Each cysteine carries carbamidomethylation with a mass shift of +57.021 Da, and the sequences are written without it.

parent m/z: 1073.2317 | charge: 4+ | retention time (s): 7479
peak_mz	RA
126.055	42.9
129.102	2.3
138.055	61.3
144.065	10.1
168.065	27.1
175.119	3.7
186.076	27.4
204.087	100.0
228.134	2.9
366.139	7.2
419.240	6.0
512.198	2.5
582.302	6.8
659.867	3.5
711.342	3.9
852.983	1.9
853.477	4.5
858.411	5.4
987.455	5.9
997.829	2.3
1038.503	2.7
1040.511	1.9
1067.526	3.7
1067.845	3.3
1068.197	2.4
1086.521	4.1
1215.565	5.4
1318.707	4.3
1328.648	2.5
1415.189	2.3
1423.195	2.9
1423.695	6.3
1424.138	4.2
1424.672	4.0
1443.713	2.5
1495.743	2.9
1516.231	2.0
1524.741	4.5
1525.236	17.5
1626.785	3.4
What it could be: not identified

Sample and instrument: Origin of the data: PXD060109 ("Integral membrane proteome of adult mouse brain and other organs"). The material is from Mus musculus. Sample conditions: genotype: wild type; material: forebrain; extract: integral membrane fraction (carbonate-extracted); time: adult. Digest: trypsin.